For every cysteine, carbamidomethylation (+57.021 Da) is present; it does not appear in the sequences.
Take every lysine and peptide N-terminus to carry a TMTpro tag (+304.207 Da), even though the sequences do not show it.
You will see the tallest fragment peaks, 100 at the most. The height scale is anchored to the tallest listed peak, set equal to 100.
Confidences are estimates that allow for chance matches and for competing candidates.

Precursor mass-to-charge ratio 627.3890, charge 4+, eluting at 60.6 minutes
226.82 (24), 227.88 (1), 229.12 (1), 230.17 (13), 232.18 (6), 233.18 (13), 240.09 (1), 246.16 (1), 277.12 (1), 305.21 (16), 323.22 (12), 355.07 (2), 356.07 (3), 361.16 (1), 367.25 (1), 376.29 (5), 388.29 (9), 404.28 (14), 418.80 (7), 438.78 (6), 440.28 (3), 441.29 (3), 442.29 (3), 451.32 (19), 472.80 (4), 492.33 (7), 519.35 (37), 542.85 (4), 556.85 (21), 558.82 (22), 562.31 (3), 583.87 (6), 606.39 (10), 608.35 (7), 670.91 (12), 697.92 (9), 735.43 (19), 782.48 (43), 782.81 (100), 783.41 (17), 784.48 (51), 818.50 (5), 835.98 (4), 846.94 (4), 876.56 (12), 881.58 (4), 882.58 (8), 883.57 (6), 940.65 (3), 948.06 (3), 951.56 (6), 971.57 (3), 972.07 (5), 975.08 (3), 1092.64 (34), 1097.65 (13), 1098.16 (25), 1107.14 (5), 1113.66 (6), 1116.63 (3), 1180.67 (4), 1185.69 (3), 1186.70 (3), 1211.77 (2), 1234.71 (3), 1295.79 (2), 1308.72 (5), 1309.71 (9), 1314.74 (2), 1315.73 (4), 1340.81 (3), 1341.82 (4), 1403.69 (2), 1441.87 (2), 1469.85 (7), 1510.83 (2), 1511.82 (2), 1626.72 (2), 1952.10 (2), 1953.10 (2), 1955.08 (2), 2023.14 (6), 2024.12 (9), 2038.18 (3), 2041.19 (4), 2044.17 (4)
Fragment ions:
y1: 451.32
y3: 940.65
y4(2+): 519.35
y5(2+): 583.87
y6: 1295.79
y7(2+): 697.92
y9(2+): 835.98
b1: 404.28
b2(2+): 418.80
b3(2+): 492.33
b4(2+): 556.85
b5: 1211.77
b5(2+): 606.39
b6: 1340.81
b6(2+): 670.91
b7: 1469.85
b7(2+): 735.43
a1: 376.29
cleaved tag: 305.21
b6 M+1: 1341.82
Best candidate: VKFEVEEPGKK 99%
Modifications: only the fixed ones
Elemental formula: C91[13C]28H196N18[15N]8O30
Theoretical neutral mass: 2505.5313 Da
Precursor mass error: -1.8 ppm
Explained intensity: 27%
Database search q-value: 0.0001
Precursor neutral mass: 2505.527 Da
Order not shown by the fragments: G9-K10

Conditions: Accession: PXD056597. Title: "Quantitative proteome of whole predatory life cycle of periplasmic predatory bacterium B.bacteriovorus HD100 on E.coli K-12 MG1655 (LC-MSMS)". Organism: Bdellovibrio bacteriovorus HD100. Conditions of this sample: strain: HD100 and K-12 MG1655; material: cell pellet; genotype: wild type; medium: Ca/HEPES buffer. Proteins were digested with trypsin. Tandem mass spectra were obtained on Orbitrap Fusion Lumos.